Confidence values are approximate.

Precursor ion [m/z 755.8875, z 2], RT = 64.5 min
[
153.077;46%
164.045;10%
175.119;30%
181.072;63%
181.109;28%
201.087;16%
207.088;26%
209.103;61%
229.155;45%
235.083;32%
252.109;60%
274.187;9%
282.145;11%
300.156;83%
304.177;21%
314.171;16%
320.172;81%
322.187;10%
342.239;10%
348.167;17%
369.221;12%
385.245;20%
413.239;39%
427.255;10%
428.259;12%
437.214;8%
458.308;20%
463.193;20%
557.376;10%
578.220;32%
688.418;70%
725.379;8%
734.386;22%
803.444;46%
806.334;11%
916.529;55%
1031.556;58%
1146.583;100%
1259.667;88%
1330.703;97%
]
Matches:
1) [Carbamyl]-HALDDLDMVAIVR - near certain
Molecular formula: C64H107N19O21S; Calculated mass: 1509.7610 Da; Mass error: -0.3 ppm; Bonds covered: 11 of 12; Source protein: X-ray repair cross-complementing protein 5 (XRCC5, P13010); Protein's organism: Homo sapiens; Neutral mass: 1509.760 Da
Ions assigned: a1 153.08, y1 175.12, b1 181.07, b2 252.11, y2 274.19, ALD internal 300.16, y4 458.31, y5 557.38, y6 688.42, y7 803.44, y8 916.53, y9 1031.56, y10 1146.58, y11 1259.67, y12 1330.70

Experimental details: This one is from Homo sapiens. Recorded for this sample: clinical group: histologically normal; time: adult; material: CD4+ T cells; extract: basic reversed-phase peptide fractionation; method: basic reversed-phase fractionation, LTQ Orbitrap Elite; fraction: 10. MS/MS fragmentation: HCD.